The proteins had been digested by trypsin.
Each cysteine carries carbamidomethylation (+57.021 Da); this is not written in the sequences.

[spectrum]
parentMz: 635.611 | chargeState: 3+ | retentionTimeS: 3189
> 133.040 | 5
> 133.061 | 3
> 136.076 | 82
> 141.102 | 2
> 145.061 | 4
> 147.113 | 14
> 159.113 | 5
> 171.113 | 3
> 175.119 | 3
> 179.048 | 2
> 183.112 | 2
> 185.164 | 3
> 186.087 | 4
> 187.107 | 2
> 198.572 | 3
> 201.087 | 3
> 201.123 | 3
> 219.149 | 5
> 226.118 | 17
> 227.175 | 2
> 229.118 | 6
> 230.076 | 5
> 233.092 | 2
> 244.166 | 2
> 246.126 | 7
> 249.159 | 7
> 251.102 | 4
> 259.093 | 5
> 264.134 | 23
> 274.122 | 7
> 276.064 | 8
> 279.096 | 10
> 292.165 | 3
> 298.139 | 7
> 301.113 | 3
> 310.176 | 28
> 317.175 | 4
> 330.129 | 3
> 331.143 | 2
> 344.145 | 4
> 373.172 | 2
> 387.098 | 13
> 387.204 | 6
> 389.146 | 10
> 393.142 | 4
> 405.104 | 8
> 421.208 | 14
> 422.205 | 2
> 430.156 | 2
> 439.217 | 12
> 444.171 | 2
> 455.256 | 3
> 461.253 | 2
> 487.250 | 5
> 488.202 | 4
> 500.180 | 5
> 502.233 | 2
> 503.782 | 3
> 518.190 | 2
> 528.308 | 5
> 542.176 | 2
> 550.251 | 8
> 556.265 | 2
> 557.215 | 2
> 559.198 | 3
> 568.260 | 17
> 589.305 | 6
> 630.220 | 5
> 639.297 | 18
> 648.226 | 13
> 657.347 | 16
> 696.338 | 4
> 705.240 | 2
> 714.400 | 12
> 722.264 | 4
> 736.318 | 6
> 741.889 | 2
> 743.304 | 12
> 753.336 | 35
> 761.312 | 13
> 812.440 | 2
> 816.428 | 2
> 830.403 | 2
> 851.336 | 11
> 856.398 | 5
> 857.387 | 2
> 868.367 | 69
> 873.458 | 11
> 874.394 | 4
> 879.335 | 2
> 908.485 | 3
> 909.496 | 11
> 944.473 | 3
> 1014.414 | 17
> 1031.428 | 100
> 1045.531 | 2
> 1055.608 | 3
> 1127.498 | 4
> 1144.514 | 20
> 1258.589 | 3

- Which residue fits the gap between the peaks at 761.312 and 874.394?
  The gap is 113.082, which matches leucine or isoleucine (L/I), residue mass 113.084.

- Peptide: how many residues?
  The peptide has 16 residues.

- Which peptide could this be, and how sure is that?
  * GSVEDCLLYDNAEEYK: almost certain

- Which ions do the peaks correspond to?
  y8 (1031.428), imm Y (136.076), y7 (868.367), y6 (753.336), y2 (310.176), y9 (1144.514), y5 (639.297), b3-H2O (226.118), y4 (568.260), y1 (147.113), y3-H2O (421.208), b6 (648.226), int(EDC-H2O) (387.098), b7 (761.312), y3 (439.217), b7-H2O (743.304), y7-NH3 (851.336), int(DCL) (389.146), int(YD) (279.096), int(EDC) (405.104), y4-H2O (550.251), int(DC) (276.064), int(CL) (274.122), int(CL-CO) (246.126), int(VE) (229.118), y6-NH3 (736.318), int(CLL) (387.204), int(SV-CO) (159.113), int(EE) (259.093), int(DN) (230.076), b6-H2O (630.220), b2 (145.061), b5 (488.202), int(VED) (344.145), int(NA) (186.087), int(YD-CO) (251.102), int(YDN) (393.142), b8 (874.394), int(VE-CO) (201.123), int(AE) (201.087), y2-H2O (292.165), int(AEE) (330.129), int(DNA) (301.113), int(EDCL) (518.190), int(DNAE) (430.156), b4 (373.172), int(DCLL) (502.233), int(NAEE) (444.171), int(SV) (187.107), int(LL) (227.175)

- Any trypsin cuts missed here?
  Missed sites: 0.